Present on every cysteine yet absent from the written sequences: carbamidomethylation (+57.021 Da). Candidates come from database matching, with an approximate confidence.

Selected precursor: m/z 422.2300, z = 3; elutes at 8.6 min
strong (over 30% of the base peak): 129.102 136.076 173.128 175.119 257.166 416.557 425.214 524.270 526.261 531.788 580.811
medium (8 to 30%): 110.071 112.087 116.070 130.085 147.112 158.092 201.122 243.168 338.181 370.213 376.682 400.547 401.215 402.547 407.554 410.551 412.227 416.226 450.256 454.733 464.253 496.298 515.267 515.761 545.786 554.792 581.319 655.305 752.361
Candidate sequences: {"SLRRPETSYR": "99%"}
Mods: none | Elemental formula: C53H89N19O17 | Calculated monoisotopic mass: 1263.6684 Da | Precursor mass error: -0.2 ppm | Intensity explained: 68% | Taxon: Homo sapiens | Precursor neutral mass: 1263.668 Da
Assignments: 112.087 -> R-NH3 immonium, 136.076 -> Y immonium, 158.092 -> y1-NH3, 173.128 -> a2, 175.119 -> y1, 201.122 -> b2, 257.166 -> b4++, 338.181 -> y2, 370.213 -> b6++, 376.682 -> y6++, 412.227 -> b7-NH3++, 416.226 -> p-H2O+++, 416.557 -> p-NH3+++, 425.214 -> y3, 454.733 -> y7++, 464.253 -> b8++, 496.298 -> b4-NH3, 524.270 -> y8-NH3++, 526.261 -> y4, 545.786 -> b9++, 580.811 -> y9-NH3++, 655.305 -> y5, 752.361 -> y6

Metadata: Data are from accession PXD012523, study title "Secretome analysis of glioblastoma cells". The sample under study is from Homo sapiens. Conditions of this sample: strain: LN308 glioblastoma cell line; material: conditioned medium (secretome); medium: serum-free DMEM; extract: ethanol-precipitated proteins, tryptic digest. Proteins were cut into peptides with trypsin. The spectra come from Q Exactive, and fragmentation was by HCD.